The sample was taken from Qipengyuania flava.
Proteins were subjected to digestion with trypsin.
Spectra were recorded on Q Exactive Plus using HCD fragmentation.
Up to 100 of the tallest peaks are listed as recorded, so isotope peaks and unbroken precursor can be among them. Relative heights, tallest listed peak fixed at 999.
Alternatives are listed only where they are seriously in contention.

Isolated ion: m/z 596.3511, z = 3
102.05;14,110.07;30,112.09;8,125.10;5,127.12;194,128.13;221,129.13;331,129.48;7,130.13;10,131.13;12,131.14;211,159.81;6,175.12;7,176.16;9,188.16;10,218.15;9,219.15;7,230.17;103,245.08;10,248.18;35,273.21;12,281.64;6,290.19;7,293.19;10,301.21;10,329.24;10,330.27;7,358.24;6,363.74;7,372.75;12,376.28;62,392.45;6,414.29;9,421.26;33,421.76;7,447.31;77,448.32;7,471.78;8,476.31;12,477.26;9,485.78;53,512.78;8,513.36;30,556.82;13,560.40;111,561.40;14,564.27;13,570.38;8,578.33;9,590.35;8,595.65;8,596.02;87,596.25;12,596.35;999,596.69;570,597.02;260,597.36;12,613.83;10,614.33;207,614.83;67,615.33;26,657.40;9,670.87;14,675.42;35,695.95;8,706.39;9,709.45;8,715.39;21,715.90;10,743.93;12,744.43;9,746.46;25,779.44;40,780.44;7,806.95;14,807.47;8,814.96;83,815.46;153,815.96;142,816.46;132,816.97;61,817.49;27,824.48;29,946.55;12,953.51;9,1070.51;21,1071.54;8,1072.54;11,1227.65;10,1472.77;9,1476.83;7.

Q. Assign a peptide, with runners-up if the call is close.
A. (+229.16)-ALVGRDEAADLAK(+229.16)
Probability correct: 0.99

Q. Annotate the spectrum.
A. imm(E) = 102.05, imm(R-NH3) = 112.09, tag reporter = 127.12, tag reporter = 128.13, tag reporter = 129.13, tag reporter = 130.13, tag reporter = 131.14, intact tag = 230.17, internal-DE = 245.08, a1 = 273.21, b1 = 301.21, b5++ = 363.74, y1 = 376.28, b2 = 414.29, b6++ = 421.26, b6++ iso1 = 421.76, y2 = 447.31, y2 iso1 = 448.32, b7-NH3++ = 477.26, b7++ = 485.78, b8-NH3++ = 512.78, b3 = 513.36, b9++ = 556.82, y3 = 560.40, y3 iso1 = 561.40, b4 = 570.38, precursor-H2O+++ = 590.35, precursor+++ = 596.35, precursor+++ iso1 = 596.69, precursor+++ iso2 = 597.02, precursor+++ iso3 = 597.36, b10++ = 614.33, b10++ iso1 = 614.83, b10++ iso2 = 615.33, y4-H2O = 657.40, b11++ = 670.87, y4 = 675.42, b12++ = 706.39, b5-NH3 = 709.45, y12++ = 743.93, y12++ iso1 = 744.43, y5 = 746.46, y6 = 817.49, b6-NH3 = 824.48, y7 = 946.55, b10 = 1227.65

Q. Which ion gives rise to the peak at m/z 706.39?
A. Ion b12++ is the peak at m/z 706.39: the first 12 residues (ALVGRDEAADLA), charge 2+.

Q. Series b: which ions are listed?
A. b1, b2, b3, b4, b5, b6, b7, b9, b10, b11 and b12.

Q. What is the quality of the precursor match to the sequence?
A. The expected m/z is 596.3524, making the error -2.2 ppm.

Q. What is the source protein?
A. Chromosome segregation DNA-binding protein (spo0J, A0A3T1CEZ5), residues 220 to 232; it is shared, with other genes numbering 1.